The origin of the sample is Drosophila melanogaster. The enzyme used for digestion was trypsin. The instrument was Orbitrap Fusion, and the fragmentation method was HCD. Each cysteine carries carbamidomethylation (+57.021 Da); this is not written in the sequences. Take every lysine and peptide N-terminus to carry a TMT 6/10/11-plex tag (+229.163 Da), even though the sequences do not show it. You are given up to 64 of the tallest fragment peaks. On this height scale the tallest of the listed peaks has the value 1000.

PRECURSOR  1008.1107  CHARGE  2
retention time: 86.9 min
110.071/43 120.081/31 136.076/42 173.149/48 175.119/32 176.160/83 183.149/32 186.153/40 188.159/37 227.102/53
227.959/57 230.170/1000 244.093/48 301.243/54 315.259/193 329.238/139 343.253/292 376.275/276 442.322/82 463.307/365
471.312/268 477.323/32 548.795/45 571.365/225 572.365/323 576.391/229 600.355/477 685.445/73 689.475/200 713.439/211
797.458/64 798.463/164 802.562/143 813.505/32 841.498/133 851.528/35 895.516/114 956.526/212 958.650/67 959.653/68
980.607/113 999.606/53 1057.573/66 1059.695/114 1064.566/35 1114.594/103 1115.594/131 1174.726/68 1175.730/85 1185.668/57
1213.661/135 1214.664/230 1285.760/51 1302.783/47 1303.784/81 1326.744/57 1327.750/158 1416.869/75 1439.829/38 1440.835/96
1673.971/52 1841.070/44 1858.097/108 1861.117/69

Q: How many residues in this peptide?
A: Length: 14 residues.

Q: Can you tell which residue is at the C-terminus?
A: That is lysine (K).

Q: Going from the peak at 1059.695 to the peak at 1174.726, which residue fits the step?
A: A difference of 115.031 is observed; it matches aspartate (D), residue mass 115.027.

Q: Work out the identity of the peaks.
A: 376.28 -> y1 | 463.31 -> y2 | 576.39 -> y3 | 689.48 -> y4 | 802.56 -> y5 | 958.65 -> y7 | 1059.70 -> y8 | 1174.73 -> y9 | 1302.78 -> y10 | 343.25 -> b1 | 471.31 -> b2 | 600.36 -> b3 | 713.44 -> b4 | 841.50 -> b5 | 956.53 -> b6 | 1057.57 -> b7 | 1114.59 -> b8 | 1213.66 -> b9 | 1326.74 -> b10 | 1439.83 -> b11 | 1285.76 -> y10-NH3 | 315.26 -> a1 | 572.37 -> a3 | 685.45 -> a4 | 813.51 -> a5 | 1185.67 -> a9 | 999.61 -> p-NH3²⁺ | 244.09 -> int. QD | 230.17 -> intact tag | 959.65 -> y7 isotope | 1115.59 -> b8 isotope | 1175.73 -> y9 isotope

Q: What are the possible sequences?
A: IQEIQDTGVILLSK [99%]

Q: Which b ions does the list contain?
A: b1, b2, b3, b4, b5, b6, b7, b8, b9, b10 and b11.

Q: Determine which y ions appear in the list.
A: y1, y2, y3, y4, y5, y7, y8, y9 and y10.

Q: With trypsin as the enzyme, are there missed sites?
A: Zero.

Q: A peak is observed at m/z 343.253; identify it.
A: The ion b1 gives the peak at m/z 343.253; it corresponds to the first residue (I), charge 1+.